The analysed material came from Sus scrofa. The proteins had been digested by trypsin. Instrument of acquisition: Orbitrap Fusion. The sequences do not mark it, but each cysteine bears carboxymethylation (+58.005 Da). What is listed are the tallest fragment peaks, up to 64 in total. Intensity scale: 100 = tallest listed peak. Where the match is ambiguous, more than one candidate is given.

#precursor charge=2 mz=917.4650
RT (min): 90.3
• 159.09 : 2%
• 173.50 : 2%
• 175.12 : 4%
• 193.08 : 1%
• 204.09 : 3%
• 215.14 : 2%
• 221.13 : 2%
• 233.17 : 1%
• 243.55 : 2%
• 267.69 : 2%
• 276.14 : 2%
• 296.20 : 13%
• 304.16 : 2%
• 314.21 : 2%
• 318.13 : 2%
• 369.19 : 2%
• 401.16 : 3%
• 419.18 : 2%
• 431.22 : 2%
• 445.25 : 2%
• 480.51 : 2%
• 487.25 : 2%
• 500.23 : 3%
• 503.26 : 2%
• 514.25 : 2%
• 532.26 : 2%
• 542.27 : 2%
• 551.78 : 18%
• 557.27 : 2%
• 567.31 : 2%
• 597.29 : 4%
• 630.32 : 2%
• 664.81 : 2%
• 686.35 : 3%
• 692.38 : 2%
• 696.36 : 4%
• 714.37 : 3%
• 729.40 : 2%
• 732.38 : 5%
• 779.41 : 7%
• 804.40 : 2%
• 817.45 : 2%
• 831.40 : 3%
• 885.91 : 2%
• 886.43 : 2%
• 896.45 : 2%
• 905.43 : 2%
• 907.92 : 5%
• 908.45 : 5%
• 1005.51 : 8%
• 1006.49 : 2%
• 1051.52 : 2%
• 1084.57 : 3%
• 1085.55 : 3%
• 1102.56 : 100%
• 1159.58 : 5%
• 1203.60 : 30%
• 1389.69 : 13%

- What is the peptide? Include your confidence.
  VTIMWTPPESPVTGYR
Match confidence: confident, 99%

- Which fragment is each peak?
  1102.56: y(10), 1203.60: y(11), 551.78: y(10) 2+, 1389.69: y(12), 296.20: b(3)-H2O, 1005.51: y(9), 779.41: y(7), 732.38: b(6), 908.45: y(8), 175.12: y(1), 401.16: int. MWT-H2O, 714.37: b(6)-H2O, 159.09: imm W, 314.21: b(3), 532.26: int. TIMW, 318.13: int. MW, 445.25: b(4), 215.14: int. TI, 419.18: int. MWT, 431.22: int. IMW, 692.38: y(6), 503.26: y(9) 2+

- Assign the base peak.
  The peak at m/z 1102.56 is assigned to y(10), which represents the last 10 residues (PPESPVTGYR), charge 1+.

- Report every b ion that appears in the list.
  b3, b4 and b6.